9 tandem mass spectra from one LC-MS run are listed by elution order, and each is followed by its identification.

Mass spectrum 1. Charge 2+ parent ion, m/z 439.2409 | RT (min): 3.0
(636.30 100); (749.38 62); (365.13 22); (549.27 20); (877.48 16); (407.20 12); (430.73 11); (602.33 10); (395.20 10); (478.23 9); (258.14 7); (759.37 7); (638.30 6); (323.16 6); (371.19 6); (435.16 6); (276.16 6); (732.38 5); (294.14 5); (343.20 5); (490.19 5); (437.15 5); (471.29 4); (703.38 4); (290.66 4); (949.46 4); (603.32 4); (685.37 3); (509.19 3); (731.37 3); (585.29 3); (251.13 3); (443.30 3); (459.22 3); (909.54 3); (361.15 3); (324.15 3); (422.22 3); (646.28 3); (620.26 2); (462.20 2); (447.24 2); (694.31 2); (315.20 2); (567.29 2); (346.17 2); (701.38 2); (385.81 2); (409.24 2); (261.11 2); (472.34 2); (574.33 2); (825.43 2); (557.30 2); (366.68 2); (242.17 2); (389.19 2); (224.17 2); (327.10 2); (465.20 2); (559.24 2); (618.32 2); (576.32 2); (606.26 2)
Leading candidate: KISAAMEK [almost certain]
Modified residues: none
Molecular formula: C37H68N10O12S
Measured neutral mass: 876.467 Da
Peak identities: {"b2-H2O": 224.17, "y2-H2O": 258.14, "y2": 276.16, "int. ISAA": 343.20, "int. SAAM": 361.15, "y7-NH3++": 366.68, "y3-H2O": 389.19, "y3": 407.20, "precursor-NH3++": 430.73, "a5": 443.30, "b5": 471.29, "y4": 478.23, "y5": 549.27, "b6-NH3": 585.29, "b6": 602.33, "y6": 636.30, "a7": 703.38, "b7": 731.37, "y7": 749.38, "precursor": 877.48}

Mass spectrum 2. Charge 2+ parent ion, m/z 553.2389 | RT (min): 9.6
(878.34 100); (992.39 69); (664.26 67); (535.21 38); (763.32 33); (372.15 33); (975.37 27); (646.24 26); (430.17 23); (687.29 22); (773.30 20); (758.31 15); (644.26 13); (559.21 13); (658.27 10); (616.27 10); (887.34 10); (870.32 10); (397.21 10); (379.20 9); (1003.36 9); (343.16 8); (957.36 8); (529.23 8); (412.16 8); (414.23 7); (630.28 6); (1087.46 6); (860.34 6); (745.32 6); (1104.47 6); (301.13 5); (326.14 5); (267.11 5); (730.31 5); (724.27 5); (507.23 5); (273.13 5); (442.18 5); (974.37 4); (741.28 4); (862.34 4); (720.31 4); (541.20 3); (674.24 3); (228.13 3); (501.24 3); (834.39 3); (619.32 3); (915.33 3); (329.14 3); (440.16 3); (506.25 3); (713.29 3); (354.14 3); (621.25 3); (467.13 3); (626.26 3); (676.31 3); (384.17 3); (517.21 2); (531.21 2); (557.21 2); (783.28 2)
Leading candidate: LNDVEYHES [almost certain]
Modified residues: none
Molecular formula: C47H68N12O19
Measured neutral mass: 1104.463 Da
Peak identities: {"b2": 228.13, "int. HE": 267.11, "int. YH-CO": 273.13, "int. YH": 301.13, "int. NDV": 329.14, "b3": 343.16, "y3-H2O": 354.14, "y3": 372.15, "int. EYH-H2O": 412.16, "int. EYH": 430.17, "int. VEYH": 529.23, "y4": 535.21, "int. EYHE": 559.21, "y5-H2O": 646.24, "y5": 664.26, "y6": 763.32, "y7-H2O": 860.34, "y7": 878.34, "y8-H2O": 974.37, "y8-NH3": 975.37, "y8": 992.39}

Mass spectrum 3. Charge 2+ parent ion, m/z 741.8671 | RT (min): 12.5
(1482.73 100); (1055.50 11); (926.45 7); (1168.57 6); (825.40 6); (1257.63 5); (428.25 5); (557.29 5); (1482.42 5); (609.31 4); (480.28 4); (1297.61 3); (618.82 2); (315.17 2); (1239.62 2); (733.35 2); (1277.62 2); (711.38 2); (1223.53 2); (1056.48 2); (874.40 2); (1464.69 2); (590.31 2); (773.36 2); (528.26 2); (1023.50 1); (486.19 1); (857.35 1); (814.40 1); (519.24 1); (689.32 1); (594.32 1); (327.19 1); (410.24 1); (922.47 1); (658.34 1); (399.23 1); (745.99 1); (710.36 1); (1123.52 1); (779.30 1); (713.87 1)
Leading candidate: GKEIETDTEGYLK [almost certain]
Modified residues: none
Molecular formula: C64H103N15O25
Measured neutral mass: 1481.720 Da
Peak identities: {"b3": 315.17, "b4-H2O": 410.24, "b4": 428.25, "y4": 480.28, "y9-H2O++": 519.24, "b5": 557.29, "b6": 658.34, "y6": 710.36, "precursor-NH3++": 733.35, "b7": 773.36, "y7": 825.40, "y8": 926.45, "y9": 1055.50, "y10": 1168.57, "b11": 1223.53, "y11": 1297.61, "precursor": 1482.73}

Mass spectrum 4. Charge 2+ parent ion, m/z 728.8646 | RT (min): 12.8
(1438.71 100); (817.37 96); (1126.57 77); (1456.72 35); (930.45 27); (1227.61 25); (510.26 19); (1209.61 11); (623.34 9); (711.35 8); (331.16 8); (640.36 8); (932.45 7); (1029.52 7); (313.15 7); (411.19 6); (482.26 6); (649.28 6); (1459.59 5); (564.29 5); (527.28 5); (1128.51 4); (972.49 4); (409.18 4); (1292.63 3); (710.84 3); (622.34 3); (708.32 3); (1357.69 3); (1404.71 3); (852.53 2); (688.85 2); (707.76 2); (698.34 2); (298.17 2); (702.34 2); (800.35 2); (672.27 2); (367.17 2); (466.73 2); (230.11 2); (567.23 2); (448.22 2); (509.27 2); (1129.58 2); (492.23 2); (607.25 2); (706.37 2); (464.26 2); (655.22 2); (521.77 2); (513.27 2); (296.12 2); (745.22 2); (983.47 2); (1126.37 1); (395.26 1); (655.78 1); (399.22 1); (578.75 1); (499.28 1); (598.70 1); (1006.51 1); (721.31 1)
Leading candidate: QTTPVLPASEEER [almost certain]
Modified residues: none
Molecular formula: C61H101N17O24
Measured neutral mass: 1455.715 Da
Peak identities: {"b2": 230.11, "b3-H2O": 313.15, "b3": 331.16, "int. TTPV": 399.22, "y7++": 409.18, "b4-NH3": 411.19, "b5-H2O": 509.27, "b5-NH3": 510.26, "b5": 527.28, "b6-NH3": 623.34, "b6": 640.36, "y5": 649.28, "y7": 817.37, "y8": 930.45, "b10-H2O": 1006.51, "y9": 1029.52, "y10": 1126.57, "y11-H2O": 1209.61, "y11": 1227.61, "precursor": 1456.72}

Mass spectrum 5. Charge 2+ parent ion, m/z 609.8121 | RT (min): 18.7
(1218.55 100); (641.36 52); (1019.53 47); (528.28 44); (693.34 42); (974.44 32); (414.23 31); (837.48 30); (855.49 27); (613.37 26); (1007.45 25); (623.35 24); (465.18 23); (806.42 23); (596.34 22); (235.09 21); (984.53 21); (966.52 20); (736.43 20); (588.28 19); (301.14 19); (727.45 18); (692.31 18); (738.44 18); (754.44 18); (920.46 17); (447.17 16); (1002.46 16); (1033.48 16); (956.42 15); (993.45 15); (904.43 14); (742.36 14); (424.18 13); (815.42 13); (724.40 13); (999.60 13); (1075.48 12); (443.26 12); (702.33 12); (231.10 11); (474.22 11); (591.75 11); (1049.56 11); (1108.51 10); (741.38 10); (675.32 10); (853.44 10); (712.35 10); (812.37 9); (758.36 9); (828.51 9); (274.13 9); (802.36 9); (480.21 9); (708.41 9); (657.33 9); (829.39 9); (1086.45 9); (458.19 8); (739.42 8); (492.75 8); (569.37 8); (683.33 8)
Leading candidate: IIGSGVGGITETD [highly likely]
Modified residues: none
Molecular formula: C51H87N13O21
Measured neutral mass: 1217.610 Da
Peak identities: {"y2": 235.09, "y4-H2O": 447.17, "y4": 465.18, "a8": 613.37, "b8-H2O": 623.35, "b8": 641.36, "y7": 692.31, "b9-H2O": 736.43, "b9": 754.44, "b10-H2O": 837.48, "b10": 855.49, "b11-H2O": 966.52, "y11-H2O": 974.44, "b11": 984.53}

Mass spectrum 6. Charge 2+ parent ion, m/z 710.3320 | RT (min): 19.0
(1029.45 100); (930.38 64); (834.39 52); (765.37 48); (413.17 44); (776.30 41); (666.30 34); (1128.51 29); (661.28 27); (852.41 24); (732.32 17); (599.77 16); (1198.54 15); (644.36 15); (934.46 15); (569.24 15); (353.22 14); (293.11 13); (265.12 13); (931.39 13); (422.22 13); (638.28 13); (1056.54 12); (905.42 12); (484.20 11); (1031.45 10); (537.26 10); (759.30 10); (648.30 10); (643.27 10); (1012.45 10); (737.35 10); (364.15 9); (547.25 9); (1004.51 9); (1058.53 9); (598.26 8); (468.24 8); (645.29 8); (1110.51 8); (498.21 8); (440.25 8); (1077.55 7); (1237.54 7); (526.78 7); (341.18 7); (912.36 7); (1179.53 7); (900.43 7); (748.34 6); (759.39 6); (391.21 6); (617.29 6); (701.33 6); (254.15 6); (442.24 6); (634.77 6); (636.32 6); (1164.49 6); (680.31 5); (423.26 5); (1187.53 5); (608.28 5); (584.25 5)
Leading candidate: EYAPAEDPGVVSVS [almost certain]
Modified residues: none
Molecular formula: C62H94N14O24
Measured neutral mass: 1418.649 Da
Peak identities: {"int. PGV": 254.15, "a2": 265.12, "b2": 293.11, "int. PGVV": 353.22, "b3": 364.15, "int. PAED": 413.17, "int. PGVVS": 440.25, "b6-H2O": 643.27, "y7": 644.36, "b6": 661.28, "precursor-H2O++": 701.33, "y8": 759.39, "b7": 776.30, "b9-H2O": 912.36, "b9": 930.38, "b10": 1029.45, "y11": 1056.54, "b11-H2O": 1110.51, "b11": 1128.51}

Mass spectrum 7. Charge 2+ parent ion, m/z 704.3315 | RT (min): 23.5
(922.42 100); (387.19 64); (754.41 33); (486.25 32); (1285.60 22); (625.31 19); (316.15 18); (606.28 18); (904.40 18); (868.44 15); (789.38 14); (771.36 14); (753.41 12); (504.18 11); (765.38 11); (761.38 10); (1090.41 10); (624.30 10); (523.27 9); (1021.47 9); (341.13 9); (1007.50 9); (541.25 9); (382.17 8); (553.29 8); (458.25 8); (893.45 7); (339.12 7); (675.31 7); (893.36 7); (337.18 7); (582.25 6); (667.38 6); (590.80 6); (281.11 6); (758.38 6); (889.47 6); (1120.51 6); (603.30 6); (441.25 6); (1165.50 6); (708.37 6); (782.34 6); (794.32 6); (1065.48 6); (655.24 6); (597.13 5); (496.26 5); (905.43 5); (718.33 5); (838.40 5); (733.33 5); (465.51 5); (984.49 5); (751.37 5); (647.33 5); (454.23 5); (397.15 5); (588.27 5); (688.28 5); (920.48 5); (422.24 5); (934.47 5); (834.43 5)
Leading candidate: SEVAVPGIDASTFD [almost certain]
Modified residues: none
Molecular formula: C61H94N14O24
Measured neutral mass: 1406.648 Da
Peak identities: {"y2": 281.11, "b3": 316.15, "y3": 382.17, "b4": 387.19, "int. PGIDA": 454.23, "b5": 486.25, "y6": 655.24, "b8": 753.41, "b9": 868.44, "y9-H2O": 904.40, "y9": 922.42, "y10": 1021.47}

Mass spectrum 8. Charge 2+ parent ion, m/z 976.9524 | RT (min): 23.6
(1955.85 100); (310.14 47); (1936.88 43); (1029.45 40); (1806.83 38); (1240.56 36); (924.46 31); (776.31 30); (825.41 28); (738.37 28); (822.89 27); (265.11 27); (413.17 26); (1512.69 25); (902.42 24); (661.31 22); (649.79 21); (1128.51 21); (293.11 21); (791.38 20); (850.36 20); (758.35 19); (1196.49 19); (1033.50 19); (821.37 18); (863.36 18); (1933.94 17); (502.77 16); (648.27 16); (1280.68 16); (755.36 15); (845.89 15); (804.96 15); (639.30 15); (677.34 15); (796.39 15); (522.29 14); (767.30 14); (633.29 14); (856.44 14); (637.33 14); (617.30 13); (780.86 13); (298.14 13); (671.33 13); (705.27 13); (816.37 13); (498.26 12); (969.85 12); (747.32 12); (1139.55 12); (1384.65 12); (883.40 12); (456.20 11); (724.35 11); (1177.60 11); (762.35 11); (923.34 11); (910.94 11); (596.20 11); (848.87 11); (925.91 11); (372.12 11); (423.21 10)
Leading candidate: EYAPAEDPGVVSVSEIYQ [highly likely]
Modified residues: none
Molecular formula: C87H129N19O32
Measured neutral mass: 1951.890 Da
Peak identities: {"a2": 265.11, "b2": 293.11, "int. PAE": 298.14, "y2": 310.14, "y3": 423.21, "y5": 639.30, "y6": 738.37, "b7": 776.31, "y7": 825.41, "y8": 924.46, "b10": 1029.45, "b11": 1128.51, "y11": 1177.60, "b15-H2O": 1512.69, "b17": 1806.83}

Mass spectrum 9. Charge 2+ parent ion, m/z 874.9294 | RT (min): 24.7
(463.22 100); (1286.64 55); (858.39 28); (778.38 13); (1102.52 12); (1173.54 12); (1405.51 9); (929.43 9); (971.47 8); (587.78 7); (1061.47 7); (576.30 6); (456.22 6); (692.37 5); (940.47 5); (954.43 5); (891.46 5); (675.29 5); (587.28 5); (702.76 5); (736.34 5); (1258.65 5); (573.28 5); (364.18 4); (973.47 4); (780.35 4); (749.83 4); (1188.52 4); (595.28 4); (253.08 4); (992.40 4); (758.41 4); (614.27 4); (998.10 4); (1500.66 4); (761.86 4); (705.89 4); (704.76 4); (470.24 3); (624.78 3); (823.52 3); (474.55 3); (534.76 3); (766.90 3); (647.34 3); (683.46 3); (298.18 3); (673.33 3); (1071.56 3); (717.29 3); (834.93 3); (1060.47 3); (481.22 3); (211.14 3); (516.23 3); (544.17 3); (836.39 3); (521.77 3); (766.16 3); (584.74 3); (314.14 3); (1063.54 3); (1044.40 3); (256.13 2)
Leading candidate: TDGREDAIIMALPISM[Oxidation] [highly likely]
Modified residues: oxidation on M16
Molecular formula: C73H125N19O26S2
Measured neutral mass: 1747.844 Da
Peak identities: {"int. LP": 211.14, "y2": 253.08, "y4": 463.22, "y5": 576.30, "b11++": 587.28, "y6": 647.34, "y14++": 766.90, "y7": 778.38, "b8": 858.39, "y8": 891.46, "b9-NH3": 954.43, "b9": 971.47, "b10": 1102.52, "b11": 1173.54, "b12": 1286.64}

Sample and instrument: Peptides were generated by digestion with trypsin. The instrument in this experiment was timsTOF Pro.